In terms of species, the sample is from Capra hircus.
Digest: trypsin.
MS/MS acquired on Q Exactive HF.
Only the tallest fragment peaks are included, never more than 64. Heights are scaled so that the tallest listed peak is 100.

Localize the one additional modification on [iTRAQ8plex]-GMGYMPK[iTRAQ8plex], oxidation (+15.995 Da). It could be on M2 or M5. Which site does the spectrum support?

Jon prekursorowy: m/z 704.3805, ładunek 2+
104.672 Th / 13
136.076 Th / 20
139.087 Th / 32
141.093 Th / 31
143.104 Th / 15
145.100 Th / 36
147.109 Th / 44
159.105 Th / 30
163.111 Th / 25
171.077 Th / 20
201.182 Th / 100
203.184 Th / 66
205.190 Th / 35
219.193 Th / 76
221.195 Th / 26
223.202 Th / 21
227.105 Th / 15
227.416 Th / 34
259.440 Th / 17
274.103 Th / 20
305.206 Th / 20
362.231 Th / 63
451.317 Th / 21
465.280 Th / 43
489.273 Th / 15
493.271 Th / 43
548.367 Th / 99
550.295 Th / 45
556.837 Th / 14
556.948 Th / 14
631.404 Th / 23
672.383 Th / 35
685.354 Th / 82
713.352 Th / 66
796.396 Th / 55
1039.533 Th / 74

The residue carrying it is M5: [iTRAQ8plex]-GMGYM[Oxidation]PK[iTRAQ8plex]. The modification must be on M5, not on M2, to fit b(2) at 493.271, b(3) at 550.295 and b(4) at 713.352.

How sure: 0.99
Ion assignments:
m/z 136.076: immonium Y
m/z 362.231: b(1)
m/z 451.317: y(1)
m/z 465.280: a(2)
m/z 493.271: b(2)
m/z 548.367: y(2)
m/z 550.295: b(3)
m/z 631.404: y(3)-CH4SO
m/z 672.383: precursor-CH4SO^2
m/z 713.352: b(4)
m/z 796.396: b(5)-CH4SO